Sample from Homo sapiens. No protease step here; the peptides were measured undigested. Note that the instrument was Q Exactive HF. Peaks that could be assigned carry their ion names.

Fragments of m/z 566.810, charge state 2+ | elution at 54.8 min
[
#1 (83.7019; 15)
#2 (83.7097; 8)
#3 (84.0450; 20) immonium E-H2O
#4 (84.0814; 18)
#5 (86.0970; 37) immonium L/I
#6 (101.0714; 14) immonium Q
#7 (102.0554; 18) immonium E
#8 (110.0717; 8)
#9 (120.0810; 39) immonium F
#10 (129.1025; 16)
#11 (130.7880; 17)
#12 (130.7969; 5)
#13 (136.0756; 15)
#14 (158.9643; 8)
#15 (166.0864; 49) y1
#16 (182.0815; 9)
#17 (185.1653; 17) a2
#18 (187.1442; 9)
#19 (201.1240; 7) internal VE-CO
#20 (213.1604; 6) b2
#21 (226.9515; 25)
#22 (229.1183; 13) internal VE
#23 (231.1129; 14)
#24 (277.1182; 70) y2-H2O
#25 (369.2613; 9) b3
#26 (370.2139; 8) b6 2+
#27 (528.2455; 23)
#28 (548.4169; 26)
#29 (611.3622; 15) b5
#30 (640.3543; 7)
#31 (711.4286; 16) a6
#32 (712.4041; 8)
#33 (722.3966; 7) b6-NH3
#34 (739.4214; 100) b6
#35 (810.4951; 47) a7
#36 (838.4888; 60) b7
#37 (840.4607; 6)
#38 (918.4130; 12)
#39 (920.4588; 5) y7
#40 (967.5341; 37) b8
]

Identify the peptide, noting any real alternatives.
VLRQNQVEF [firm, 99%]

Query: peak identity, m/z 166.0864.
Peak at m/z 166.0864, assigned y1: the last residue (F), charge 1+.

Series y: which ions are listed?
y1 and y7.

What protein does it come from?
Protein bicaudal D homolog 2 (BICD2, Q8TD16), residues 197 to 205.

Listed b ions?
b2, b3, b5, b6, b7 and b8.